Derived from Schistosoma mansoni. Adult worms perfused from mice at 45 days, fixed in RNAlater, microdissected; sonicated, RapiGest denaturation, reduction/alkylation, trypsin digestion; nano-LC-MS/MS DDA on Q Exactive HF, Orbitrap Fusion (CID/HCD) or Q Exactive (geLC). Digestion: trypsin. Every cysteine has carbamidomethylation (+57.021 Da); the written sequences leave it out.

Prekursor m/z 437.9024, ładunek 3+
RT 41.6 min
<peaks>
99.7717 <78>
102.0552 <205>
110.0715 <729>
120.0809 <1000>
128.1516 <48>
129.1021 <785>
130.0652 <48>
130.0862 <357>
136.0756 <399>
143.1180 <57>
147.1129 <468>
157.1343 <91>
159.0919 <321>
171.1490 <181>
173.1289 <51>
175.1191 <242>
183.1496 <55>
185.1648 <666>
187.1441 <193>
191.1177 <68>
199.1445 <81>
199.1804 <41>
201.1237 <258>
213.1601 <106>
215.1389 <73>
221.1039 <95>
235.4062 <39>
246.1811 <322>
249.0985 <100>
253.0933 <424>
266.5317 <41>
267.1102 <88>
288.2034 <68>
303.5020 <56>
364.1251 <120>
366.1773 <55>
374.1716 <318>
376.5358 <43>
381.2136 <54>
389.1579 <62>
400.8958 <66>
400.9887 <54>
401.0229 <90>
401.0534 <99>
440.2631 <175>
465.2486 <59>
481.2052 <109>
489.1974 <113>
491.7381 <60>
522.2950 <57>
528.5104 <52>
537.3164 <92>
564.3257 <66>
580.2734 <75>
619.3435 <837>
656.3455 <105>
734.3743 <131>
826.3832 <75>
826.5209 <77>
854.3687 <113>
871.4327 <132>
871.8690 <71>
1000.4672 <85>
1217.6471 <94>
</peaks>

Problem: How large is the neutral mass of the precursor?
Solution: Computed: 1310.685 Da. Method: (m/z − 1.00728) × 3.

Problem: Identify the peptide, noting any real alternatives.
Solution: {"IVVEHDPFEVK": 0.99}

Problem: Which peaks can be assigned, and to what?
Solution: 102.0552: E immonium; 110.0715: H immonium; 120.0809: F immonium; 129.1021: y1-H2O; 130.0862: y1-NH3; 147.1129: y1; 171.1490: internal-VV-CO; 185.1648: a2; 199.1445: internal-VV; 213.1601: b2; 246.1811: y2; 249.0985: internal-EH-H2O; 253.0933: internal-HD; 267.1102: internal-EH; 366.1773: internal-VEH; 374.1716: internal-PFE; 465.2486: internal-VVEH; 481.2052: internal-VEHD; 489.1974: internal-DPFE; 491.7381: y8-H2O++; 522.2950: y4; 619.3435: y5; 734.3743: y6; 871.4327: y7; 1000.4672: y8